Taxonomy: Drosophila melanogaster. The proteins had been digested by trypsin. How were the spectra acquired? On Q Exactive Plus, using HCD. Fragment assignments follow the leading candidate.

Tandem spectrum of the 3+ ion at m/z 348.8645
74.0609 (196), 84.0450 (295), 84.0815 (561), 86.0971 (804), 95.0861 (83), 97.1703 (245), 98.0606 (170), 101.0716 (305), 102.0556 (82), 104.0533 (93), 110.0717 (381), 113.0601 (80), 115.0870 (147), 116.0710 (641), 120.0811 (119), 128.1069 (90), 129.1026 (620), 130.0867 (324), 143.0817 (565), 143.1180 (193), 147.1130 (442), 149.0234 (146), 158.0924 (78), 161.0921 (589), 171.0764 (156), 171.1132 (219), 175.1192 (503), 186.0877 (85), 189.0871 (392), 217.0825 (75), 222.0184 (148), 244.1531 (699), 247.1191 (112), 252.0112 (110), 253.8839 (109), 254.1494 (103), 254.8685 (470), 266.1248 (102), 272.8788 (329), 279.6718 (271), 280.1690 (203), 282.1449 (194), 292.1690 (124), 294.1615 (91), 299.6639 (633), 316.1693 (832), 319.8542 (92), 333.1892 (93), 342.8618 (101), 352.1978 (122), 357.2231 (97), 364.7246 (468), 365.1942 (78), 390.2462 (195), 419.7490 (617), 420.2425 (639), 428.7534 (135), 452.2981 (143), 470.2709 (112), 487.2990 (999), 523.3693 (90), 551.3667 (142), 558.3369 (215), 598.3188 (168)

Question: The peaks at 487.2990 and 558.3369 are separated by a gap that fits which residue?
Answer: The spacing of 71.0379 matches alanine (A), whose residue mass is 71.0371.

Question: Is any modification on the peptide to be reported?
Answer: Nope.

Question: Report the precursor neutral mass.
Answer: Neutral mass: 1043.572 Da; formula: (m/z − 1.00728) × 3.

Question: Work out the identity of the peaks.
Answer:
175.1192  y1
390.2462  y3
487.2990  y4
244.1531  y4(2+)
558.3369  y5
279.6718  y5(2+)
364.7246  y7(2+)
428.7534  y8(2+)
319.8542  y9(3+)
189.0871  b2
158.0924  y1-17
470.2709  y4-17
419.7490  y8-18(2+)
420.2425  y8-17(2+)
171.0764  b2-18
161.0921  a2
342.8618  precursor-18(3+)
74.0609  imm T
84.0450  imm Q-17
84.0815  imm K-17
86.0971  imm L/I
101.0716  imm Q

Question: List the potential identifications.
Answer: STQGLAPSKR
Confidence: 0.99